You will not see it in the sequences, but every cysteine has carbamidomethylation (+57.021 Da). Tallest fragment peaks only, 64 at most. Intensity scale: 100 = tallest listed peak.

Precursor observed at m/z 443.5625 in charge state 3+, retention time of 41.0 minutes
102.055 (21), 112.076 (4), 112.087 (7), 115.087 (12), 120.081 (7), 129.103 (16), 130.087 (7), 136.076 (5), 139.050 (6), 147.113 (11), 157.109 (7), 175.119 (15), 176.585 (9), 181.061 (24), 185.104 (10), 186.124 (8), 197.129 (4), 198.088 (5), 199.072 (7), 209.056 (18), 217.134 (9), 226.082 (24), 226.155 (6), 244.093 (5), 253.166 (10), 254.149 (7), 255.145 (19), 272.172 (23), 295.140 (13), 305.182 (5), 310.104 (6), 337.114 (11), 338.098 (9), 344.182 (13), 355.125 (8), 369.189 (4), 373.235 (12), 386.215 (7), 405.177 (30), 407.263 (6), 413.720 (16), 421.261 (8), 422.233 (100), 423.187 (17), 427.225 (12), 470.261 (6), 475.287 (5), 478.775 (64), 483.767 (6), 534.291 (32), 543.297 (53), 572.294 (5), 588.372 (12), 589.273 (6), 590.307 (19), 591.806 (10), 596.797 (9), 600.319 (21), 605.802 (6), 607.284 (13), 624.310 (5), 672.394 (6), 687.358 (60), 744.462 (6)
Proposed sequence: ENEIRPFGNPR [0.99]
Formula: C57H89N19O18; Monoisotopic mass: 1327.6633 Da; Precursor mass error: +1.8 ppm; Intensity explained: 59%; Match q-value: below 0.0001; Stretches of unproven order: F7-G8
Marked peaks:
102.055 21 a_1
112.076 4 ?
112.087 7 R-NH3 immonium
115.087 12 ?
120.081 7 F immonium
129.103 16 ?
130.087 7 ?
136.076 5 ?
139.050 6 ?
147.113 11 ?
157.109 7 y_1-H2O
175.119 15 y_1
176.585 9 ?
181.061 24 ?
185.104 10 ?
186.124 8 ?
197.129 4 ?
198.088 5 ?
199.072 7 ?
209.056 18 ?
217.134 9 ?
226.082 24 b_2-H2O
226.155 6 ?
244.093 5 b_2
253.166 10 ?
254.149 7 ?
255.145 19 y_2-NH3
272.172 23 y_2
295.140 13 ?
305.182 5 ?
310.104 6 ?
337.114 11 ?
338.098 9 ?
344.182 13 y_6(2+)
355.125 8 b_3-H2O
369.189 4 y_3-NH3
373.235 12 ?
386.215 7 y_3
405.177 30 ?
407.263 6 ?
413.720 16 y_7-NH3(2+)
421.261 8 ?
422.233 100 y_7(2+)
423.187 17 ?
427.225 12 ?
470.261 6 y_8-NH3(2+)
475.287 5 ?
478.775 64 y_8(2+)
483.767 6 ?
534.291 32 y_9-H2O(2+)
543.297 53 y_9(2+)
572.294 5 ?
588.372 12 ?
589.273 6 ?
590.307 19 y_5
591.806 10 y_10-NH3(2+)
596.797 9 ?
600.319 21 y_10(2+)
605.802 6 ?
607.284 13 ?
624.310 5 b_5-H2O
672.394 6 ?
687.358 60 y_6
744.462 6 ?

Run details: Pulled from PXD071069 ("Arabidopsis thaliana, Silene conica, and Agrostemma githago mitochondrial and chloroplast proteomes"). Experimental condition: organism: Arabidopsis thaliana; strain: Col-0; material: purified chloroplasts from rosette leaves; time: about 9 weeks after sowing; medium: potting mix, short day (10 h light); extract: PreOmics iST lysis, S-trap tryptic digest. Proteolytic enzyme: trypsin. Fragmentation: HCD; instrument: Q Exactive HF.